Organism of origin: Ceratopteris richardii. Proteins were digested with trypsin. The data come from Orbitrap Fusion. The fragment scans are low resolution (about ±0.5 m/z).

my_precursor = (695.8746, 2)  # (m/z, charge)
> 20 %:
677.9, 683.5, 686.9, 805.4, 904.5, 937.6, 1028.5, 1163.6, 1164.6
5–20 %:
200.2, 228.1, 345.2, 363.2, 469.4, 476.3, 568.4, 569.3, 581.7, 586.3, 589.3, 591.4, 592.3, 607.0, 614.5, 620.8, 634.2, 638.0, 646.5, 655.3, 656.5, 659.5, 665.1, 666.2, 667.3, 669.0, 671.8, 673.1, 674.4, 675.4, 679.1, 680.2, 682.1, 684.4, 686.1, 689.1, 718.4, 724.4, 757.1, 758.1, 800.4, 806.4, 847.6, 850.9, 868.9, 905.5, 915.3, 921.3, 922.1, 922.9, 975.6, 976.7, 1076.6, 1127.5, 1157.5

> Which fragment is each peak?
363.2 [y3], 476.3 [y4], 589.3 [y5], 718.4 [y6], 805.4 [y7], 904.5 [y8], 975.6 [y9], 1076.6 [y10], 1163.6 [y11], 228.1 [b2], 586.3 [b6], 915.3 [b9], 1028.5 [b10], 1157.5 [b11], 345.2 [y3-H2O], 568.4 [b6-H2O], 569.3 [b6-NH3], 655.3 [b7-H2O], 200.2 [a2], 686.9 [prec-H2O 2+], 806.4 [y7 iso1], 905.5 [y8 iso1], 976.7 [y9 iso1], 1164.6 [y11 iso1]

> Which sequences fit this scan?
1. NISTAVSEILESK, probability 99%